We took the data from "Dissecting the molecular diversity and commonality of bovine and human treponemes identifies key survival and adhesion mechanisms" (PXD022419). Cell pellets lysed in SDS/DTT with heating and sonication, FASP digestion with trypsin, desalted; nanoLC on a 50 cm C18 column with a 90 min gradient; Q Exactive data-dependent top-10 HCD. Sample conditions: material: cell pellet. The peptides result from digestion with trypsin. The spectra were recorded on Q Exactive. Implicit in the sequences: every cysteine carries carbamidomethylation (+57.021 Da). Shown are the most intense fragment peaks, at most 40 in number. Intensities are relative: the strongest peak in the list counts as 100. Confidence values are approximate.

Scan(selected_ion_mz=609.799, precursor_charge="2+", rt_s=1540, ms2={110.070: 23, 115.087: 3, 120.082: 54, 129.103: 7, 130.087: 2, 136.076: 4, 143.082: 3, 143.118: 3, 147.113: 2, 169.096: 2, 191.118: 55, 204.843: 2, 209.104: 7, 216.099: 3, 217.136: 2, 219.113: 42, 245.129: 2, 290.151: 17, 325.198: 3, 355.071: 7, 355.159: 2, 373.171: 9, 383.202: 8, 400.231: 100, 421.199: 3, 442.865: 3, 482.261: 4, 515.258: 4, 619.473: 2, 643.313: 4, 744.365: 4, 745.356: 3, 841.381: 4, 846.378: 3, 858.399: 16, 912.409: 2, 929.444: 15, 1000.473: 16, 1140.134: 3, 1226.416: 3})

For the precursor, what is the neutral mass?
Mass (neutral) 1217.583 Da, computed as (m/z − 1.00728) × 2.

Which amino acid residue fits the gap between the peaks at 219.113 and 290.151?
It works out to 71.038, which fits alanine (A) (residue mass 71.037).

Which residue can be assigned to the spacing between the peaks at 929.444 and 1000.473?
Taking the difference yields 71.029, in agreement with alanine (A), residue mass 71.037.

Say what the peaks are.
115.087: internal-AA-CO | 120.082: imm(F) | 143.082: internal-AA | 169.096: internal-PA | 191.118: a2 | 216.099: internal-NT | 219.113: b2 | 290.151: b3 | 325.198: internal-PAR | 383.202: y4-NH3 | 400.231: y4 | 515.258: y5 | 643.313: y6 | 744.365: y7 | 841.381: y8-NH3 | 929.444: y9 | 1000.473: y10

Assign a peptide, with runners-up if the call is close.
- AFAANTQDPARG: secure, 99%

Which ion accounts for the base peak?
The ion y4 accounts for m/z 400.231: the last 4 residues (PARG), charge 1+.

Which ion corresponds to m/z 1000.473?
m/z 1000.473 is identified as y10, representing the last 10 residues (AANTQDPARG), charge 1+.

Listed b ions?
b2 and b3.